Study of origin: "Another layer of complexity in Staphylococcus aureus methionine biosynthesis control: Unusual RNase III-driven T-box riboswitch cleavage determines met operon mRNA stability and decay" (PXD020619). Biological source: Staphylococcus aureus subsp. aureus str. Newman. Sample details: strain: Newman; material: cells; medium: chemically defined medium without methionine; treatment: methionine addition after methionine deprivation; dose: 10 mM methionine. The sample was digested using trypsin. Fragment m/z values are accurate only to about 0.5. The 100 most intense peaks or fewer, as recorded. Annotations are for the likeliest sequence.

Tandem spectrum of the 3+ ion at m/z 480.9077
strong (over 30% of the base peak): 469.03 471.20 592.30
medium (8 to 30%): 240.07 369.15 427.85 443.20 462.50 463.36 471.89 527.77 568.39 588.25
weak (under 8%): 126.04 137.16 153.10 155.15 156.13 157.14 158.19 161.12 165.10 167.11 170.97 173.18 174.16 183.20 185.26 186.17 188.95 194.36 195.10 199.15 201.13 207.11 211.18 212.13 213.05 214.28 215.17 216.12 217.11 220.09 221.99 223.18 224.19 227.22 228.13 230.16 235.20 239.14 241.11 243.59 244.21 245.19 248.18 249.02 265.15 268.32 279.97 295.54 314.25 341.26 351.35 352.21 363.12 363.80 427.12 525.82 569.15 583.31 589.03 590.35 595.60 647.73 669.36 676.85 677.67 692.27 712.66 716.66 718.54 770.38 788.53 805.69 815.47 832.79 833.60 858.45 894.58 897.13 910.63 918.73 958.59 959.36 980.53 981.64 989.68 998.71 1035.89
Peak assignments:
- 471.20: y7^2+
- 592.30: y9^2+
- 527.77: y8^2+
- 369.15: b3-18
- 462.50: y7-18^2+
- 240.07: b2-18
- 427.85: y6^2+
- 443.20: y3
- 590.35: y4
- 363.80: y5^2+
- 352.21: y8^3+
- 583.31: y9-18^2+
- 295.54: y4^2+
- 314.25: y2
Peptide call: EQELSQK[Label:13C(6)15N(2)]FEER[Label:13C(6)15N(4)] 99%
Mods: a heavy SILAC label on K7 and a heavy SILAC label on R11 | Chemical formula: C48[13C]12H95N11[15N]6O23 | Monoisotopic mass: 1439.7011 Da | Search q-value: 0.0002 | Source protein: Uncharacterized protein (NWMN_1631, A0A0H3KH29) | Position in protein: 61-71 | Taxon: Staphylococcus aureus | Residues whose order the peaks leave open: E1-Q2, E10-R11